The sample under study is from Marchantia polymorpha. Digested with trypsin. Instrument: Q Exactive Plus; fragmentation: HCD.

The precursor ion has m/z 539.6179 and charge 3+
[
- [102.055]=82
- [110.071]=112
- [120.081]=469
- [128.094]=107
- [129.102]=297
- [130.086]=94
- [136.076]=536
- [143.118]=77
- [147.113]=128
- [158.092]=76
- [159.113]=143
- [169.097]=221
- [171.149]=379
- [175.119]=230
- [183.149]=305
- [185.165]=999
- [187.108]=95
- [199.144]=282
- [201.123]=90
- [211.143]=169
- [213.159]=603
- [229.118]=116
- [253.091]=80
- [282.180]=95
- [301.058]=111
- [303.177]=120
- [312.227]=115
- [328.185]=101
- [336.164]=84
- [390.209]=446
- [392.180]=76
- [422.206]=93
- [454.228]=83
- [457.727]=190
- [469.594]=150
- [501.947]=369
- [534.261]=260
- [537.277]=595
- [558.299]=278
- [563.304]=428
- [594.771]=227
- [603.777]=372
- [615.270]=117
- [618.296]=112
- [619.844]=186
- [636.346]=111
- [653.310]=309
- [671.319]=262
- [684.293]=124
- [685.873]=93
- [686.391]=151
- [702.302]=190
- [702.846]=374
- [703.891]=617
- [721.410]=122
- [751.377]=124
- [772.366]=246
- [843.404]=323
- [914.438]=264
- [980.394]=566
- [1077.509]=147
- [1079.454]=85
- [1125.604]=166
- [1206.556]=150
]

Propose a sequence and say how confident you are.
* LVVVEYAATHSANSR | 99%

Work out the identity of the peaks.
- a2, 185.165
- b2, 213.159
- imm. Y, 136.076
- int. VV-CO, 171.149
- y13++, 702.846
- y11++, 603.777
- y8, 843.404
- y12++, 653.310
- int. VV, 199.144
- y9, 914.438
- y6, 671.319
- y5, 534.261
- y7, 772.366
- y1, 175.119
- y11-H2O++, 594.771
- y9++, 457.727
- y11, 1206.556
- y10, 1077.509
- int. VE, 229.118
- b3, 312.227
- imm. H, 110.071
- int. VVE, 328.185
- y8++, 422.206
- int. VE-CO, 201.123
- y6++, 336.164
- imm. E, 102.055
- int. VEY, 392.180
- y1-NH3, 158.092
Further peaks fit a co-eluting peptide: AREEESYDVFSAGR, charge 3, m/z 539.25; its peaks: y3 303.177, y4 390.209, y5 537.277, b5 615.270, y6 636.346, b6 702.302, b8 980.394, b9 1079.454